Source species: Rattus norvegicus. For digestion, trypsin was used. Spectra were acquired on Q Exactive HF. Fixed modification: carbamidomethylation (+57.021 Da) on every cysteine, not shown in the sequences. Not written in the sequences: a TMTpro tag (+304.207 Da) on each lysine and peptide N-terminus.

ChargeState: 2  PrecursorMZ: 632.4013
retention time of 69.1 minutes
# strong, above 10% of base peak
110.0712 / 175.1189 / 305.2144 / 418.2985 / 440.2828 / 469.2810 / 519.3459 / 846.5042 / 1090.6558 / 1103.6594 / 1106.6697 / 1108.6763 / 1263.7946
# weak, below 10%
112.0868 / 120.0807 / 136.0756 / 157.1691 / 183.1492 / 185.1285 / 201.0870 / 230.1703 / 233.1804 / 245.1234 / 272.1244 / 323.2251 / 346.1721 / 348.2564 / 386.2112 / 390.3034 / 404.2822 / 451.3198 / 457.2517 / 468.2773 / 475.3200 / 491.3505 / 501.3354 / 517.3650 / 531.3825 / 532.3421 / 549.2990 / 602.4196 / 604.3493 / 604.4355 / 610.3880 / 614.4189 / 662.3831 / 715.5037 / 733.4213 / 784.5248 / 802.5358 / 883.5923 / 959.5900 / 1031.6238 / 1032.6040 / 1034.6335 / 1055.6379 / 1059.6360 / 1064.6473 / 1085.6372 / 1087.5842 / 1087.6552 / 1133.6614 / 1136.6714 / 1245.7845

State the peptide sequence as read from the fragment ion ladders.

Precursor record: m/z 632.4013 | charge 2+ | neutral mass 1262.788 Da.

y ladder from the C-terminus, baseline water + proton = 19.018:
y1 175.1189: +156.1011 = R
y? 549.2990: +374.1801 = residues not identified by this step
y? 662.3831: +113.0841 = L/I
y? 733.4213: +71.0382 = A
y? 846.5042: +113.0829 = L/I
From the end of the y ladder to the whole peptide (MH+): 417.29 = L/I with the terminal +304.21

For the b series, read from the N-terminus and start from a proton (1.007):
b1 418.2985: +417.2912 = L/I with the terminal +304.21
b2 531.3825: +113.0840 = L/I
b3 602.4196: +71.0371 = A
b4 715.5037: +113.0841 = L/I
b5 802.5358: +87.0321 = S

The complement of y 175.1189 lies 287.15 from b 802.5358: tentatively M + R, order unknown

So far the sequence reads LLALS[287.15]R, with masses in place of the unread parts. I and L are not distinguished.

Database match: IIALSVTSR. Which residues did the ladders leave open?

- VTS: calculated 287.148, observed 287.15
The peptide's calculated mass is 1262.788 Da.

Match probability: 0.99
Fragment ions: 175.1189 (y1); 549.2990 (y5); 662.3831 (y6); 733.4213 (y7); 846.5042 (y8); 418.2985 (b1); 531.3825 (b2); 602.4196 (b3); 715.5037 (b4); 802.5358 (b5); 245.1234 (y2-NH3); 346.1721 (y3-NH3); 784.5248 (b5-H2O); 883.5923 (b6-H2O); 390.3034 (a1); 1263.7946 (p); 112.0868 (immonium R-NH3); 305.2144 (cleaved tag)